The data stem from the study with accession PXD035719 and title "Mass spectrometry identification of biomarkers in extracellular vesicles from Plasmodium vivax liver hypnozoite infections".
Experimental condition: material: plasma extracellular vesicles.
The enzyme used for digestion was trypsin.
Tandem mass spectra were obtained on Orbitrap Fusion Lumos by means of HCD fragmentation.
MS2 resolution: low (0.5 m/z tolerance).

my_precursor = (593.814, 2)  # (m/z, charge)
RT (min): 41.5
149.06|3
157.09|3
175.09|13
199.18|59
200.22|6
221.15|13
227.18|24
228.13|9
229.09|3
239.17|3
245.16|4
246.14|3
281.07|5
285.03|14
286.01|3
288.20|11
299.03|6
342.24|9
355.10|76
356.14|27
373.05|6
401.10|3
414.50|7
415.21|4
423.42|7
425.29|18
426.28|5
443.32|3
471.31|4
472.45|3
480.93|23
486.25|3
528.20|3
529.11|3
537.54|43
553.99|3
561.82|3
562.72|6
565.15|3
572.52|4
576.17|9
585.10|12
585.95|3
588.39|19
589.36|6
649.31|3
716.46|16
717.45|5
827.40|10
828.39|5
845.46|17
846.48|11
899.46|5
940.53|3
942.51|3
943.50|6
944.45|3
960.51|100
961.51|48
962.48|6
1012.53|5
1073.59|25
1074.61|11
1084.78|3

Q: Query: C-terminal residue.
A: That is arginine (R).

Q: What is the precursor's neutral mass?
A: Computed: 1185.613 Da. Method: (m/z − 1.00728) × 2.

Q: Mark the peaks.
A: [(157.09, "y1-18"), (175.09, "y1"), (199.18, "a2"), (227.18, "b2"), (288.20, "y2"), (342.24, "b3"), (423.42, "y6(2+)"), (425.29, "y3"), (426.28, "y3+i"), (443.32, "a4"), (471.31, "b4"), (480.93, "y7(2+)"), (537.54, "y8(2+)"), (585.10, "parent-18(2+)"), (588.39, "y4"), (589.36, "y4+i"), (716.46, "y5"), (717.45, "y5+i"), (827.40, "y6-18"), (845.46, "y6"), (846.48, "y6+i"), (899.46, "b7"), (942.51, "y7-18"), (943.50, "y7-17"), (944.45, "y7-17+i"), (960.51, "y7"), (961.51, "y7+i"), (1012.53, "b8"), (1073.59, "y8"), (1074.61, "y8+i")]

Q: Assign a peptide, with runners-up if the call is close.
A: ILDEQYHIR
How sure: secure

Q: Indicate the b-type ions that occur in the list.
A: b2, b3, b4, b7 and b8.

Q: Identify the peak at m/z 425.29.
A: The signal at m/z 425.29 corresponds to y3, namely the last 3 residues (HIR), charge 1+.

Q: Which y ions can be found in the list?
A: y1, y2, y3, y4, y5, y6, y7 and y8.